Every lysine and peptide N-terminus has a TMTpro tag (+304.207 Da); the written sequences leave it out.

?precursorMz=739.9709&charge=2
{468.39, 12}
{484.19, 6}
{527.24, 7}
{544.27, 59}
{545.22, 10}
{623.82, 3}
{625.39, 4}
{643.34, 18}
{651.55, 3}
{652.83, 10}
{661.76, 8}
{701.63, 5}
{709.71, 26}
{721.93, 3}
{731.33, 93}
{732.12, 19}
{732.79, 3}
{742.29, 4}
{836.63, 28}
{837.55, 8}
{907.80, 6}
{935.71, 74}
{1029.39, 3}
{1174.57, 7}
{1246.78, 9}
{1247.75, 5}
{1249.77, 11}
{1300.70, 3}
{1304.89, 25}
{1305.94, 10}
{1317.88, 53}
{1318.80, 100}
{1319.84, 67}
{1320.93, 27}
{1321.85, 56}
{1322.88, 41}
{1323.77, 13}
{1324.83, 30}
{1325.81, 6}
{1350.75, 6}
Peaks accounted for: [(527.24, "y5-NH3+"), (544.27, "y5+"), (545.22, "y5+ isotope"), (625.39, "y6-H2O+"), (643.34, "y6+"), (731.33, "precursor-H2O++"), (836.63, "b2+"), (837.55, "b2+ isotope"), (907.80, "a3+"), (935.71, "b3+"), (1304.89, "b7+"), (1305.94, "b7+ isotope")]
Match: KVVPSANR, 0.95
Molecular formula: C53[13C]14H117N15[15N]4O17
Monoisotopic mass: 1477.9226 Da
Precursor error: +3.1 ppm
Backbone bonds with an ion: 3 of 7
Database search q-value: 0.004
Neutral mass: 1477.927 Da

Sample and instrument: Sample species: Drosophila melanogaster. Streptavidin pull-down of biotinylated proteins from larval brains, on-bead LysC/trypsin digestion, TMTpro labelling, high-pH reversed-phase fractionation; nanoLC C18 on Orbitrap Fusion Lumos, data-dependent SPS-MS3 reporter quantitation. The sample: material: larval brain; extract: streptavidin pull-down of biotinylated proteins. Enzymatic digestion was performed using trypsin. Fragmentation was carried out by CID, with Orbitrap Fusion Lumos as the instrument. Fragment masses are of low resolution, good to about 0.5 m/z.